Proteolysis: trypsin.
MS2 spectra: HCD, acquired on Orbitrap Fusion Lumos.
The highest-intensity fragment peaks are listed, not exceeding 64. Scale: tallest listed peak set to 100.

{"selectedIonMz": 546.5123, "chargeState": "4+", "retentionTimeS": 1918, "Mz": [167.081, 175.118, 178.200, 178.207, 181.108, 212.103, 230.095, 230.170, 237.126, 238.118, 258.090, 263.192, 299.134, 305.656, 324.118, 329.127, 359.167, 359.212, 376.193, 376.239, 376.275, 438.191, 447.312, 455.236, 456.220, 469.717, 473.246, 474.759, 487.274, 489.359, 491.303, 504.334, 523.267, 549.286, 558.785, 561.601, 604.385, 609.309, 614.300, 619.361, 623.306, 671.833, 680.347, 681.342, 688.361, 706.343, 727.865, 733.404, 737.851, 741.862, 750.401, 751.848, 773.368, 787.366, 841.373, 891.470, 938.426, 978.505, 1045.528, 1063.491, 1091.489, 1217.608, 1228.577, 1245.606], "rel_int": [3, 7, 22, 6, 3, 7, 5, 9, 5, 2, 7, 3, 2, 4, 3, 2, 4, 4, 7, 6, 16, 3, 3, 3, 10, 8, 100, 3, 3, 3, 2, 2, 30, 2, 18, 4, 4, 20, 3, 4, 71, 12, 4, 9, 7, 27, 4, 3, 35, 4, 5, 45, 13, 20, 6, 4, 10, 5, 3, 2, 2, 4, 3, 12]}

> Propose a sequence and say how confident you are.
[+229.1629]-EW[+3.9949]RPQDAEPC[+57.0215]AHPNSR
Reliability: 90%

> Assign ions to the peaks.
473.246 y4, 623.306 b8 2+, 751.848 b10 2+, 523.267 b6 2+, 787.366 b11 2+, 558.785 b7 2+, 671.833 b9 2+, 1245.606 b8, 938.426 y8, 456.220 y4-NH3, 681.342 y6, 230.170 tag ion, 469.717 y8 2+, 688.361 b3-NH3, 212.103 int PN, 258.090 int PC[+57.0215], 376.193 y3, 175.118 y1, 841.373 y7, 237.126 y4 2+, 230.095 int PC[+57.0215]-CO, 1217.608 a8, 305.656 y5 2+, 359.212 b1, 359.167 y3-NH3, 455.236 y4-H2O, 614.300 b8-H2O 2+, 1045.528 b6, 1228.577 b8-NH3, 299.134 int PNS, 549.286 b2, 329.127 int PC[+57.0215]A

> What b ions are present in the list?
b1, b2, b6, b7, b8, b9, b10 and b11.

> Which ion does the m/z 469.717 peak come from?
The m/z 469.717 peak is y8 2+, meaning the last 8 residues (PCAHPNSR), charge 2+.

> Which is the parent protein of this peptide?
Phosphoenolpyruvate carboxykinase, cytosolic [GTP] (Pck1, Q9Z2V4), residues 390 to 405.

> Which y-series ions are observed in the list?
y1, y3, y4, y5, y6, y7 and y8.